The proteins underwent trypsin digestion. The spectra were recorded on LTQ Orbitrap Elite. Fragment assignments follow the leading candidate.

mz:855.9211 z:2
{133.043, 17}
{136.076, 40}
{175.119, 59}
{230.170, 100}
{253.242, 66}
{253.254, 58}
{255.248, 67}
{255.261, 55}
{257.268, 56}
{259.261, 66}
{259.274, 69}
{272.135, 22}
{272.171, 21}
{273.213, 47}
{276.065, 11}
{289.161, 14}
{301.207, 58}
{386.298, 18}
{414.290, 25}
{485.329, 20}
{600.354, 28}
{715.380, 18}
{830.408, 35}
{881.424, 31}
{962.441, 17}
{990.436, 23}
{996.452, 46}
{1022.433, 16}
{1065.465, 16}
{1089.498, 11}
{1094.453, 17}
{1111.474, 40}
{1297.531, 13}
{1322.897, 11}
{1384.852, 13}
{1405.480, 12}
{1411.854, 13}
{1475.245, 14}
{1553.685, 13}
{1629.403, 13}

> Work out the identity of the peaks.
175.119 y1
289.161 y2
881.424 y7
996.452 y8
1111.474 y9
1297.531 y11
301.207 b1
414.290 b2
485.329 b3
600.354 b4
715.380 b5
830.408 b6
990.436 b7
1089.498 b8
272.135 y2-NH3
1094.453 y9-NH3
273.213 a1
386.298 a2
962.441 a7
276.065 int. DC(+57.02)
133.043 imm(C(cam))
136.076 imm(Y)
230.170 tag ion

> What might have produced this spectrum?
(+229.16)-ALADN(+0.98)DC(+57.02)VYAVNR
Confidence in the match: 99%
Alternatives: none

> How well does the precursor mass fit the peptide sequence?
The calculated m/z is 855.9196, so the error is +1.8 ppm.